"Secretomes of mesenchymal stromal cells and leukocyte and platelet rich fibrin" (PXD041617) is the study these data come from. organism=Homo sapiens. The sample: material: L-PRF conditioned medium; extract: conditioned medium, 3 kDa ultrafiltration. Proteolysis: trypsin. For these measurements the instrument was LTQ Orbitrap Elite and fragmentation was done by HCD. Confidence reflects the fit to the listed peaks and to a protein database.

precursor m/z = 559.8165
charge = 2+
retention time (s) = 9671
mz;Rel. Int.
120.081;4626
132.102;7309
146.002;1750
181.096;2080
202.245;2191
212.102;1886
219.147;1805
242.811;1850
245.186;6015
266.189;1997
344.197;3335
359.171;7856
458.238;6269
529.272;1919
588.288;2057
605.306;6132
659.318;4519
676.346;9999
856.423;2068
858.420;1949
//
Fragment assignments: 132.102 is y1 +L; 245.186 is y2 +L; 212.102 is b2 +NP; 359.171 is b3 +F; 458.238 is b4 +V; 605.306 is b5 +F; 676.346 is b6 +A; 659.318 is b6-NH3; 344.197 is int PFV; 120.081 is imm F
Matches:
- NPFVFAPTLL, 99%
Modifications: none
Chemical formula: C56H83N11O13
Theoretical neutral mass: 1117.6172 Da
Matched intensity: 75%
Taxon: Homo sapiens
Neutral mass: 1117.618 Da
Cleavage: one end was not made by the enzyme